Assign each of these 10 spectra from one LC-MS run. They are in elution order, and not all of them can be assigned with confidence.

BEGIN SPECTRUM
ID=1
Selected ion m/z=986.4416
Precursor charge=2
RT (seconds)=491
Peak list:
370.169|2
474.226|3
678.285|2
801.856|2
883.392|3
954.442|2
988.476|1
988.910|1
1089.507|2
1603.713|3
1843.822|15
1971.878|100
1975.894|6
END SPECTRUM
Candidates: no peptide assigned

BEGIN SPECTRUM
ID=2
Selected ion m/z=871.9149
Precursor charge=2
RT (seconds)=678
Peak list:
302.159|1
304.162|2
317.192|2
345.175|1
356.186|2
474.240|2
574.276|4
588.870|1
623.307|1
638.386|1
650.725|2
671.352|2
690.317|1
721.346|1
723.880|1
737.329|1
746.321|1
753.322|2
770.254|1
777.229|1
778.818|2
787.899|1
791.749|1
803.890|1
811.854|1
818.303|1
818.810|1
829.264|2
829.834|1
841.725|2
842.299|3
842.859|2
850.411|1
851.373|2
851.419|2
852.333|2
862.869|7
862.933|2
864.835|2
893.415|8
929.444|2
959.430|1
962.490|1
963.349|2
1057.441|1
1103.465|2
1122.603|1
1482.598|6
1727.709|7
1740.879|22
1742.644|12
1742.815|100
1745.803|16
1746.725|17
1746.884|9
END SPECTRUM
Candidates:
  HGIEHYLPNSQYER: 65%
Peak annotations:
304.162,y2
474.240,b8^2+
574.276,b5
737.329,b6
850.411,b7
893.415,y7
1742.815,parent

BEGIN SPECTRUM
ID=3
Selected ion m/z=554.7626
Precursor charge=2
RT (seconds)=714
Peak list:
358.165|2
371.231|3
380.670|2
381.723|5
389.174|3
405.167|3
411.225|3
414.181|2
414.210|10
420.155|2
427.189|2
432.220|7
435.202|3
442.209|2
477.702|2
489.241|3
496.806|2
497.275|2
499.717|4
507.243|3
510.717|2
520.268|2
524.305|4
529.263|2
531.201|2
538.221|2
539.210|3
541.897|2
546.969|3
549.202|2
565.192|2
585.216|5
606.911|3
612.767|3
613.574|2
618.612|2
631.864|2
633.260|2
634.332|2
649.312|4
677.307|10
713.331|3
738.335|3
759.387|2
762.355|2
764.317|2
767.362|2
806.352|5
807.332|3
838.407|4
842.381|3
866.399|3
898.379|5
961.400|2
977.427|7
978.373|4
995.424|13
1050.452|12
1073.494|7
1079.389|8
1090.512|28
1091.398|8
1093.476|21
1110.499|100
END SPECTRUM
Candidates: unassigned

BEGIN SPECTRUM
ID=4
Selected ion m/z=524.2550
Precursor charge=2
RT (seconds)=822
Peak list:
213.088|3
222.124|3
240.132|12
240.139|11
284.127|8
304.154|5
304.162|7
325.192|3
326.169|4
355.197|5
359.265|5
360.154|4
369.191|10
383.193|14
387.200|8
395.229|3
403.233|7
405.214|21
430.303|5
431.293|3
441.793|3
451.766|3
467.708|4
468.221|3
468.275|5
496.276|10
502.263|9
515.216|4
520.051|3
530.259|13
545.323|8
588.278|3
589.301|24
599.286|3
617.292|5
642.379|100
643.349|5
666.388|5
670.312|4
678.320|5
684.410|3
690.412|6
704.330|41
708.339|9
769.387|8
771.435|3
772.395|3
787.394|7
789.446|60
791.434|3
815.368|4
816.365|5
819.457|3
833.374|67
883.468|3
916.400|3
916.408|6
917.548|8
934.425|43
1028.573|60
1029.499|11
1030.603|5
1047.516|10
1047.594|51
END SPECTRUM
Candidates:
  LTEDWVER: 95%
Peak annotations:
304.162,y2
326.169,b3-H2O
403.233,y3
467.708,y7^2+
589.301,y4
704.330,y5
815.368,y6-H2O
816.365,y6-NH3
833.374,y6
916.408,y7-H2O
934.425,y7

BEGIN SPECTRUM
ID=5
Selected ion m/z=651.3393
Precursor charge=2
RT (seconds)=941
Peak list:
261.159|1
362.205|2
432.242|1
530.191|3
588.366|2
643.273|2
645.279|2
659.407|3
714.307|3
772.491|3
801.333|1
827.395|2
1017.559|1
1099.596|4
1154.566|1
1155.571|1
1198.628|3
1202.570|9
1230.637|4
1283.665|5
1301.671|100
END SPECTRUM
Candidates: unknown

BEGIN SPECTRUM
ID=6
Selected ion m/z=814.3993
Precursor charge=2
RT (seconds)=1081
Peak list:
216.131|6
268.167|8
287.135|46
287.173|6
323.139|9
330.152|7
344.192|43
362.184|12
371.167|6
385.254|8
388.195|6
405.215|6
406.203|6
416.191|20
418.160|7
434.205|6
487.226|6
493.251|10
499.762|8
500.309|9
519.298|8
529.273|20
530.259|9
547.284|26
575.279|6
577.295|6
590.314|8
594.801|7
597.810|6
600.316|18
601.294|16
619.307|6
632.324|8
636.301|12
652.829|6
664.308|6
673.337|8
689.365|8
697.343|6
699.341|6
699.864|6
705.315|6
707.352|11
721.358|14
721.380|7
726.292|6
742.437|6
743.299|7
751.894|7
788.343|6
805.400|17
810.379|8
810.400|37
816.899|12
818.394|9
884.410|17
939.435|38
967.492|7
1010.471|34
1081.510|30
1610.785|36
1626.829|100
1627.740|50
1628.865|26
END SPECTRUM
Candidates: no confident match

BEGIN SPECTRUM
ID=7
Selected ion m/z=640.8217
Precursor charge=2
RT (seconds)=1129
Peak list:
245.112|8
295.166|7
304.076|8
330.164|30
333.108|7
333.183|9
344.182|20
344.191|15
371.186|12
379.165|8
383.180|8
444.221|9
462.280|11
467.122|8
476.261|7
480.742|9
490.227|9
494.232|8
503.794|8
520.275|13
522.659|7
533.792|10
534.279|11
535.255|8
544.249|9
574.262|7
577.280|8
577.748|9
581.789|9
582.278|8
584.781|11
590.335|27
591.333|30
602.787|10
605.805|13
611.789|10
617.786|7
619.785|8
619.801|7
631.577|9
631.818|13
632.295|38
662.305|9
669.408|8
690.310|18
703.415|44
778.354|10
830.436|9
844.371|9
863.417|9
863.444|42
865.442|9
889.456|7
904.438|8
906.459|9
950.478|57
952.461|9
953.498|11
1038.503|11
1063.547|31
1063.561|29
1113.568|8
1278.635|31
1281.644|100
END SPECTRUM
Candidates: no peptide assigned
A peptide near this m/z would explain some peaks: TDLSC(+57.02)LQMALK/2 at m/z 640.32, with b3 330.164, y5 590.335, b6 690.310, y6 703.415, y7 863.444, y8 950.478, y9 1063.561

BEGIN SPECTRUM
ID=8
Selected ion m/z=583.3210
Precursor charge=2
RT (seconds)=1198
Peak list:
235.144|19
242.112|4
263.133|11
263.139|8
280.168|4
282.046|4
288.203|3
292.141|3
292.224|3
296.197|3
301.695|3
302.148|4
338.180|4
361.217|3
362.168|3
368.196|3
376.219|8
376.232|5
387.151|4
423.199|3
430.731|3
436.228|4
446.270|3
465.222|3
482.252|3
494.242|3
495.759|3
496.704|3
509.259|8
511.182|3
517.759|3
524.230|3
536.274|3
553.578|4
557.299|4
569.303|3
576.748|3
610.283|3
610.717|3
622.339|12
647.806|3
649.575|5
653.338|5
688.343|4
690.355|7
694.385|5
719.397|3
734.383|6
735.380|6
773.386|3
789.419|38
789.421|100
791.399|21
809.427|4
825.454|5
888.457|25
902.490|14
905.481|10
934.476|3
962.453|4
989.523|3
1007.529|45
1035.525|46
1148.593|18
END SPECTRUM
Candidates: unassigned

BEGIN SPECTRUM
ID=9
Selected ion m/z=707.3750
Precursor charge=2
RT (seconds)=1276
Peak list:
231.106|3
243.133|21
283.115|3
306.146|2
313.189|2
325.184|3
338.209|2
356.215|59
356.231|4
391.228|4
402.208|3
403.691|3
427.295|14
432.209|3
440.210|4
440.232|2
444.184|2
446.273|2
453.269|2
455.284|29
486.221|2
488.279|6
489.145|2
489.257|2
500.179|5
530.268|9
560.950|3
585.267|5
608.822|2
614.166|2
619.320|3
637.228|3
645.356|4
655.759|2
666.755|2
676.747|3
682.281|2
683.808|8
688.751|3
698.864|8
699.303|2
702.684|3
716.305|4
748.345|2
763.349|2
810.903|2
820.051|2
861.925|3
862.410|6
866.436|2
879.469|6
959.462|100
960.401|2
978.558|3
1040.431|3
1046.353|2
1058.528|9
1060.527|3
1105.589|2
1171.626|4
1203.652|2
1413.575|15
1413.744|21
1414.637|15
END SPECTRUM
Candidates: not identified

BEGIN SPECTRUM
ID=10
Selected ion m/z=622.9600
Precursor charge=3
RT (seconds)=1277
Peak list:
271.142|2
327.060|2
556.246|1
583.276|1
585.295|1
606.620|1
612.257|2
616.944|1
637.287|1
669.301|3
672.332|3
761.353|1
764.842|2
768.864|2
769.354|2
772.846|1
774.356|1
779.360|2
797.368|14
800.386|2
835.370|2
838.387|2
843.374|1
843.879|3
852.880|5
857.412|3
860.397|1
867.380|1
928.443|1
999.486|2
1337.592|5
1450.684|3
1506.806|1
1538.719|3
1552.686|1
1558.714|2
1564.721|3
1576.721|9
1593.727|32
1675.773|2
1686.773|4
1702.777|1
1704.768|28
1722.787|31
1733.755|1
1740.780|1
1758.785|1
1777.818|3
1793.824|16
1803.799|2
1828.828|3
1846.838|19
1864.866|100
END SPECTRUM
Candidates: unidentified

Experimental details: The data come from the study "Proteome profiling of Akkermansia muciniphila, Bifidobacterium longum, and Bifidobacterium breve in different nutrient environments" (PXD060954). Organism: Akkermansia muciniphila ATCC BAA-835. Experimental condition: strain: ATCC BAA-835; treatment: monoculture; medium: BHI base medium; material: cell pellet; time: 24 h. Digestion protease: trypsin. The measurements were made on timsTOF Pro.